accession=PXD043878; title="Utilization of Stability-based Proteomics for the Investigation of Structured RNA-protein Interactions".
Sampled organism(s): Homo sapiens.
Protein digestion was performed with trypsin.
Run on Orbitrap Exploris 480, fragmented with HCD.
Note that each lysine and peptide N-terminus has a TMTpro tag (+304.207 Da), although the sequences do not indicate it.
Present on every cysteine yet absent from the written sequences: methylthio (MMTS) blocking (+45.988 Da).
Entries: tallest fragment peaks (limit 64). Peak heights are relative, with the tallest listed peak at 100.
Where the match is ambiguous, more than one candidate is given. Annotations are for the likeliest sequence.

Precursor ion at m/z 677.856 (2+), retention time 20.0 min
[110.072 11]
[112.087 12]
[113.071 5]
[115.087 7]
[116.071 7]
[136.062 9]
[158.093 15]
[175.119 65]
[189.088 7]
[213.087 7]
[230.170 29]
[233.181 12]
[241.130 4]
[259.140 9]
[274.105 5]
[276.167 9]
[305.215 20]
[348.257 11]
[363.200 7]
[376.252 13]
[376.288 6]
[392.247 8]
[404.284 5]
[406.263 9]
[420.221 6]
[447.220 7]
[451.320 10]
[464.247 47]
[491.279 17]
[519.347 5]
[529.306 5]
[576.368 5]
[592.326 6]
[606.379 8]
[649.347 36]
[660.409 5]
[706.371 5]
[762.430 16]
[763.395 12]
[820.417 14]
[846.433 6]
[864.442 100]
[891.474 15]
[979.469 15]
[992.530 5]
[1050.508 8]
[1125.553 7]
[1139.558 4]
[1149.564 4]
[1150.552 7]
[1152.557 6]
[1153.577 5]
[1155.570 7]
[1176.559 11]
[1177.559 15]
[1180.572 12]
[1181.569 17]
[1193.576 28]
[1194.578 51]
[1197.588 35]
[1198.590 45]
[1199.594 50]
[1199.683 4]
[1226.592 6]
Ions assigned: 112.09 = Imm-R-NH3, 158.09 = y1-NH3, 175.12 = y1, 189.09 = TS internal, 259.14 = y2-NH3, 274.11 = DTG internal, 276.17 = y2, 305.22 = whole tag, 348.26 = a1, 363.20 = y3, 376.25 = b1, 447.22 = y4-NH3, 464.25 = y4, 491.28 = b2, 592.33 = b3, 649.35 = b4, 706.37 = y6, 762.43 = b5, 763.40 = y7, 846.43 = y8-H2O, 864.44 = y8, 891.47 = b6, 979.47 = y9, 992.53 = b7
Rank 1: ADTGLETSTR (confident, 99%)
Modified residues: only the fixed ones
Calculated monoisotopic mass: 1353.7061 Da
Bonds covered: 9 of 9
Protein match: Double-strand break repair protein MRE11 (MRE11, P49959)